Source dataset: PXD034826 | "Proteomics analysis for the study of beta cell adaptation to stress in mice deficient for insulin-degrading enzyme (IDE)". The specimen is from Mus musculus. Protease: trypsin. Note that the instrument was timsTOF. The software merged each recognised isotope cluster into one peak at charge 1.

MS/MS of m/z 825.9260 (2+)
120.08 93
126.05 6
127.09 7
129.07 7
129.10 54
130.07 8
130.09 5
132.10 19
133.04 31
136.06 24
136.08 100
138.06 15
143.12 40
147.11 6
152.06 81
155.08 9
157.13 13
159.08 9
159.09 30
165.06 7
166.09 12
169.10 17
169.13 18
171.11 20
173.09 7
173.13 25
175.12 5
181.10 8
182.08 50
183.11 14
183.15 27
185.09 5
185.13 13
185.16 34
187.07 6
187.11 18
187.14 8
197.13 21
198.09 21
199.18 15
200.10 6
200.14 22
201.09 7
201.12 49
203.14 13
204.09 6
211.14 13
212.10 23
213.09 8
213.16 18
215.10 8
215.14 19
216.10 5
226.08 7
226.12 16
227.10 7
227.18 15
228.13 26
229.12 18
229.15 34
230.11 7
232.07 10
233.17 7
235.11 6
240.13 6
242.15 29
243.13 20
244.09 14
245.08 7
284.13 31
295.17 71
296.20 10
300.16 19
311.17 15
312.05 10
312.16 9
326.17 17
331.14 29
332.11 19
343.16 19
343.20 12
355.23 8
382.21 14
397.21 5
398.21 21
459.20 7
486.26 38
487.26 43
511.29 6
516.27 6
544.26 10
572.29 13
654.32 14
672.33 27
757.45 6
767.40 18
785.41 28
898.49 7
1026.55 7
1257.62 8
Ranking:
1) LSEDVGALIQC[Carbamidomethyl]AVLY: 99%
PTMs: carbamidomethylation on C11
Formula: C73H119N17O24S
Monoisotopic mass: 1649.8335 Da
Explained intensity: 32%
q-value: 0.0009
Observed mass: 1649.837 Da
Termini: one end was not made by the enzyme
Interpreted peaks:
m/z 182.08: y1 +Y
m/z 295.17: y2 +L
m/z 201.12: b2 +LS
m/z 544.26: b5 +EDV
m/z 672.33: b7 +GA
m/z 785.41: b8 +L
m/z 898.49: b9 +I
m/z 1026.55: b10 +Q
m/z 1257.62: b12 +C[Carbamidomethyl]A
m/z 183.11: b2-H2O
m/z 312.16: b3-H2O
m/z 654.32: b7-H2O
m/z 767.40: b8-H2O
m/z 173.13: a2
m/z 516.27: a5
m/z 228.13: VGA internal
m/z 242.15: GAL internal
m/z 331.14: C[Carbamidomethyl]AV internal
m/z 332.11: SED internal
m/z 343.16: DVGA internal
m/z 355.23: LIQ internal
m/z 459.20: QC[Carbamidomethyl]AV internal
m/z 133.04: imm. C(cam)
m/z 136.08: imm. Y